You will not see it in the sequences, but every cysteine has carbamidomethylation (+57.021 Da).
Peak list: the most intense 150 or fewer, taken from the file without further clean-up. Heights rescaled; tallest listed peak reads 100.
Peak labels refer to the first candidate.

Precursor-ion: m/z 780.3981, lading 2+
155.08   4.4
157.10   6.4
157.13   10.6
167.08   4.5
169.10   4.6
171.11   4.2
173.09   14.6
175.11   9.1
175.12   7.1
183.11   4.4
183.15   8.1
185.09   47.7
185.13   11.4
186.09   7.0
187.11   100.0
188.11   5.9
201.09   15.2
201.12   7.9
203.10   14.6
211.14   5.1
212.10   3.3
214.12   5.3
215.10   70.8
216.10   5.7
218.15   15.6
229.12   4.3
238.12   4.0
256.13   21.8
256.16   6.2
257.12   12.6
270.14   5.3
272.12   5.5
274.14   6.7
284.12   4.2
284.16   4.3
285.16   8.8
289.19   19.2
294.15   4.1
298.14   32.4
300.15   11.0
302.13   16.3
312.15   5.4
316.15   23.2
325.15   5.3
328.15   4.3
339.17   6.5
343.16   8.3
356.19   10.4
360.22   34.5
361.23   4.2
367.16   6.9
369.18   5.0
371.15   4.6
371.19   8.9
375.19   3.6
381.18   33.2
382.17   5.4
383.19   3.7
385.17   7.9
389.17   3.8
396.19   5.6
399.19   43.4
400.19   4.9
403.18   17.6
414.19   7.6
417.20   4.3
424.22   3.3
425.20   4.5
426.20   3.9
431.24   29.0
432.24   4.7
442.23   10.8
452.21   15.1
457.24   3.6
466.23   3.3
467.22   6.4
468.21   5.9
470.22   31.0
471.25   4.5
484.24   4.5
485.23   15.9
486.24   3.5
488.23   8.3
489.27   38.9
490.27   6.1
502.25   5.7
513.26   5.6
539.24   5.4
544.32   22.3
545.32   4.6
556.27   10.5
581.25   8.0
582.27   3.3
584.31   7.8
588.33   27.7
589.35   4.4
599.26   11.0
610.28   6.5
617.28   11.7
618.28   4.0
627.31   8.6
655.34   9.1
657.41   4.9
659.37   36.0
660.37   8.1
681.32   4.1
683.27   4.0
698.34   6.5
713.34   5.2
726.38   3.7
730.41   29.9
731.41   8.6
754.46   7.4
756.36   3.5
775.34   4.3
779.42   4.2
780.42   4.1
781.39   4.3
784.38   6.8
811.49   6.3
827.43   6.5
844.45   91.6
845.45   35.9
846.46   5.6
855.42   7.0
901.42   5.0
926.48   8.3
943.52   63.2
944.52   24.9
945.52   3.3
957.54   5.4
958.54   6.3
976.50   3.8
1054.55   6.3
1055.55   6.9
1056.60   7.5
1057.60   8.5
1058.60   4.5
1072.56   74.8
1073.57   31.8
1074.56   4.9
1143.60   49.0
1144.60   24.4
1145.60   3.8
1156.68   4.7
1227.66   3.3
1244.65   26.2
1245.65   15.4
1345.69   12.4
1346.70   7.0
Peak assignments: 218.15 (y2 +AK); 289.19 (y3 +A); 360.22 (y4 +A); 489.27 (y5 +E); 588.33 (y6 +V); 659.37 (y7 +A); 730.41 (y8 +A); 844.45 (y9 +N); 943.52 (y10 +V); 1072.56 (y11 +E); 1143.60 (y12 +A); 1244.65 (y13 +T); 1345.69 (y14 +T); 215.10 (b2 +DV); 316.15 (b3 +T); 488.23 (b5 +TA); 617.28 (b6 +E); 901.42 (b9 +VNA); 201.12 (y2-NH3); 827.43 (y9-NH3); 926.48 (y10-NH3); 1054.55 (y11-H2O); 298.14 (b3-H2O); 399.19 (b4-H2O); 470.22 (b5-H2O); 599.26 (b6-H2O); 698.34 (b7-H2O); 187.11 (a2); 155.08 (int TA-H2O); 171.11 (int AV); 173.09 (int TA); 175.11 (int TT-CO); 185.09 (int TT-H2O); 186.09 (int NA); 201.09 (int AE); 203.10 (int TT); 214.12 (int VN); 229.12 (int EV); 256.13 (int TTA-H2O); 257.12 (int NAA); 272.12 (int EAA); 274.14 (int TTA); 284.12 (int TAE-H2O); 285.16 (int VNA); 300.15 (int AEV); 302.13 (int TAE); 325.15 (int EVN-H2O); 343.16 (int EVN); 356.19 (int VNAA); 371.19 (int AAVE); 403.18 (int TTAE); 414.19 (int AEVN); 188.11 (a2 13C); 361.23 (y4 13C); 400.19 (b4-H2O 13C); 490.27 (y5 13C); 618.28 (b6 13C); 660.37 (y7 13C); 731.41 (y8 13C); 845.45 (y9 13C); 846.46 (y9 13C2); 944.52 (y10 13C); 945.52 (y10 13C2); 1055.55 (y11-H2O 13C); 1073.57 (y11 13C); 1074.56 (y11 13C2); 1144.60 (y12 13C); 1145.60 (y12 13C2); 1245.65 (y13 13C); 1346.70 (y14 13C)
Suggested sequence: DVTTAEVNAAVEAAAK
P(correct): 99%
Modified residues: none; Chemical formula: C65H110N18O26; Intensity explained: 72%; Backbone bonds with an ion: 13 of 15; Protein match: Glyceraldehyde-3-phosphate dehydrogenase, type I (gap-3, Q5LRD1); Taxon: Ruegeria pomeroyi; Precursor neutral mass: 1558.782 Da; Order not shown by the fragments: D1-V2, A15-K16

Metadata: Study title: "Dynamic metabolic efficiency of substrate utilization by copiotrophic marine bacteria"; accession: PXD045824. Species listed for the study: Alteromonas macleodii and Ruegeria pomeroyi DSS-3. Experimental condition: strain: DSS-3; material: cells; medium: acetate. enzyme=trypsin. Note that the instrument was Orbitrap Fusion.